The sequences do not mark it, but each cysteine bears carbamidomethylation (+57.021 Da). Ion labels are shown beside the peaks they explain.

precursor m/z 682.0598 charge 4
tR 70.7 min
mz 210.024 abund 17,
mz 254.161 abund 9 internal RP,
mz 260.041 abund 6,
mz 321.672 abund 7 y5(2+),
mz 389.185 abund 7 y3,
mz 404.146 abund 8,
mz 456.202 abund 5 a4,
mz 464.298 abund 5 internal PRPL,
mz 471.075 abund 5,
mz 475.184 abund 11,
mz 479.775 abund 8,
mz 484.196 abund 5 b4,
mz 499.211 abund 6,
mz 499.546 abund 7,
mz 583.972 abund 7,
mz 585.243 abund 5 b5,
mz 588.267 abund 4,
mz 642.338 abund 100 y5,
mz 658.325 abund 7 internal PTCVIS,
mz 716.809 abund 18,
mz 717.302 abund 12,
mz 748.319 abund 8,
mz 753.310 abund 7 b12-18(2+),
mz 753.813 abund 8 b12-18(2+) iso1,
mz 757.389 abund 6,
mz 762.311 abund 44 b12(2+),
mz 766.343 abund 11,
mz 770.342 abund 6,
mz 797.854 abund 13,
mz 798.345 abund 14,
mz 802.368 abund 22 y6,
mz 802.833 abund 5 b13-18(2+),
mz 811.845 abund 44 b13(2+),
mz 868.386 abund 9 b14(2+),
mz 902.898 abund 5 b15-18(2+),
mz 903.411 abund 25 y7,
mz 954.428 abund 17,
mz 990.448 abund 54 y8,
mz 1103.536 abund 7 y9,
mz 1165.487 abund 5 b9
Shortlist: {"VSCHTTCYRPTCVISTCPRPLC": 0.90}
Modified residues: only the fixed ones; Mass error: +1.4 ppm; Matched intensity: 68%; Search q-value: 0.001; Observed mass: 2724.210 Da; Cleavage: one end was not made by the enzyme; Stretches of unproven order: V1-H4, T6-R9, P10-C12, P18-R19, P20-C22

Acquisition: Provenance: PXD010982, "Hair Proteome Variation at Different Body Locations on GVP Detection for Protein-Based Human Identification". Species: Homo sapiens. Proteolytic enzyme: trypsin. Peptides were fragmented with HCD and the spectra were recorded on Q Exactive.